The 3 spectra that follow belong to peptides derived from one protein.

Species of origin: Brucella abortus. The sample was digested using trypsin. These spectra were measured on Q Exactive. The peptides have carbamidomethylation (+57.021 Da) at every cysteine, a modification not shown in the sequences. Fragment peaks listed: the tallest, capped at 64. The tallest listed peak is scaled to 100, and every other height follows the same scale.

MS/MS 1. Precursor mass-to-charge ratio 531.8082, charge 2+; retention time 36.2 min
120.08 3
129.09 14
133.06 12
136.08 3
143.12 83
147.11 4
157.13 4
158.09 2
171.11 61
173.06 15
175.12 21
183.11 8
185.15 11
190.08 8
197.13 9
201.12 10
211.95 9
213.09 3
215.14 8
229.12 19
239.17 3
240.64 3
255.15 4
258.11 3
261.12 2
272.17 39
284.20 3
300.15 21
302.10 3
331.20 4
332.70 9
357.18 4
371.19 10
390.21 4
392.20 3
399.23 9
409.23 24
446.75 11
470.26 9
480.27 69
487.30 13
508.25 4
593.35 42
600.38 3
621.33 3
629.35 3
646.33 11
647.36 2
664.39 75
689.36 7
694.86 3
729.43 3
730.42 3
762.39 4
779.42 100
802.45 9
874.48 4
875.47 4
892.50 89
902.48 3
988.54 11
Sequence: AVLDAIAHPR, 0.99
Annotation:
779.42  y7
892.50  y8
143.12  a2
664.39  y6
480.27  y4
171.11  b2
593.35  y5
272.17  y2
409.23  y3
300.15  int LDA
175.12  y1
229.12  int LD
446.75  y8++
201.12  int LD-CO
371.19  int DAIA
399.23  b4
332.70  y6++
470.26  b5
255.15  y2-NH3
875.47  y8-NH3
874.48  y8-H2O
762.39  y7-NH3
390.21  y7++
284.20  b3
392.20  y3-NH3
158.09  y1-NH3

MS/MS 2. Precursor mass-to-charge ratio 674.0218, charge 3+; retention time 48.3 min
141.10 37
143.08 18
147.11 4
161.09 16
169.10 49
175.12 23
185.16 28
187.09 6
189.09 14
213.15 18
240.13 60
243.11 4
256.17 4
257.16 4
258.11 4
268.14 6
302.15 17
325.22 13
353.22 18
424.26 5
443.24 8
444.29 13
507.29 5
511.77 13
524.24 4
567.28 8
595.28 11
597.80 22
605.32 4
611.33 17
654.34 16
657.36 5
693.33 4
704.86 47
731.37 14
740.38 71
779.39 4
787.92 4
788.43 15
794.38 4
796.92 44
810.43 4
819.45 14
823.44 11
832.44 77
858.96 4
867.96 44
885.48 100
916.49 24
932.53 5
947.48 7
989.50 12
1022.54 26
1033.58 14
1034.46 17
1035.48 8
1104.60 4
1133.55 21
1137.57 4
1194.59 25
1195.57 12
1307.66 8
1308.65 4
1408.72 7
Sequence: STPAALATLGDHPDGGAITVR, 0.99
Annotation:
885.48  y9
832.44  y17++
740.38  y15++
240.13  int PAA
169.10  int PA
704.86  y14++
796.92  y16++
867.96  y18++
141.10  int PA-CO
1022.54  y10
1194.59  y12
916.49  y19++
175.12  y1
597.80  y12++
143.08  int AA
353.22  int PAAL
611.33  y19+++
654.34  y13++
161.09  a2
788.43  y8
731.37  y15-H2O++
189.09  b2
511.77  y10++
823.44  y17-H2O++
1307.66  y13
443.24  y9++
1408.72  y14
424.26  int PAALA
787.92  y16-H2O++
257.16  y2-NH3
1137.57  y11
858.96  y18-H2O++
256.17  int AAL
Probable second peptide in the scan: GANATLTIDLETK (2+), giving y1 147.11, b3 243.11, y5 605.32, y7 819.45, y8 932.53, y9 1033.58

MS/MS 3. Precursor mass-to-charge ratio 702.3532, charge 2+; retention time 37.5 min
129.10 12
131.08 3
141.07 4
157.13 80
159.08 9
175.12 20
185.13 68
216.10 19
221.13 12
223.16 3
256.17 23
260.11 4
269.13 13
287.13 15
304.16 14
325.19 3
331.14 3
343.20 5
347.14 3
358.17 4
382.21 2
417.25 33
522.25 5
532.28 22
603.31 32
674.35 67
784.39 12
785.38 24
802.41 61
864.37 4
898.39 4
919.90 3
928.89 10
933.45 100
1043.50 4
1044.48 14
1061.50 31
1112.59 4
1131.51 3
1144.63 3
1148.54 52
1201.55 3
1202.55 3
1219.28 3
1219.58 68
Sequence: AIASQMQAADIER, 0.99
Annotation:
933.45  y8
157.13  a2
185.13  b2
1219.58  y11
674.35  y6
802.41  y7
1148.54  y10
417.25  y3
603.31  y5
1061.50  y9
785.38  y7-NH3
256.17  b3
532.28  y4
175.12  y1
216.10  int SQ
287.13  y2-NH3
304.16  y2
1044.48  y9-NH3
784.39  y7-H2O
159.08  int AS
343.20  b4
522.25  y9-H2O++
260.11  int QM
141.07  int AS-H2O
1043.50  y9-H2O
1202.55  y11-NH3
1131.51  y10-NH3
325.19  b4-H2O
131.08  int AS-CO
331.14  int MQA

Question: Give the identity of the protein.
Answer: DNA topoisomerase 1 (topA, Q578A3).

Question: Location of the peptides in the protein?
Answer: AVLDAIAHPR (119-128), AIASQMQAADIER (384-396), STPAALATLGDHPDGGAITVR (774-794).

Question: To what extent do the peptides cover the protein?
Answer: The sequence coverage is 44 of 877 residues, equal to 5%.